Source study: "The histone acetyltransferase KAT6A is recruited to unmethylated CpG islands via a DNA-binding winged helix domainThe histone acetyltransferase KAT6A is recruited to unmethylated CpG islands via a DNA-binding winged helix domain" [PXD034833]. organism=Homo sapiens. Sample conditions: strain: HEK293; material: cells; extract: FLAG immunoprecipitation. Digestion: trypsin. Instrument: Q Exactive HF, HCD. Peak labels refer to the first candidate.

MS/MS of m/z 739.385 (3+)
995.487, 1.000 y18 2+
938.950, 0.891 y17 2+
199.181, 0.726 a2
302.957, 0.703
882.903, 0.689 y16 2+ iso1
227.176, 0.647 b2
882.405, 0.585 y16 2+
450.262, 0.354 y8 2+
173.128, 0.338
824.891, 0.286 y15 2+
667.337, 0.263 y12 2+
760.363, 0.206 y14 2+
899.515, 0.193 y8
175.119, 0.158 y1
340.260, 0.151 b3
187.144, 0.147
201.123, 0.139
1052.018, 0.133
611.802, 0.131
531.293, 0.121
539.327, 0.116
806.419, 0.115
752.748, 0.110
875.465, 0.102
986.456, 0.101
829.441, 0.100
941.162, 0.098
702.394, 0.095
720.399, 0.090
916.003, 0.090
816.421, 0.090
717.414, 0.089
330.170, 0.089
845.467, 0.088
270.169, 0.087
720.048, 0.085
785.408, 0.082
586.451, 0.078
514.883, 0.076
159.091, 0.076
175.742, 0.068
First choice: IIILDEADSMTDGAQQALRR
Confidence: 0.90
Chemical formula: C92H158N28O33S | Share of listed intensity explained: 63% | Bonds covered: 8 of 19 | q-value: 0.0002 | Species: Homo sapiens | Measured neutral mass: 2215.133 Da | Residues whose order the peaks leave open: A7-D8, S9-D12, G13-R19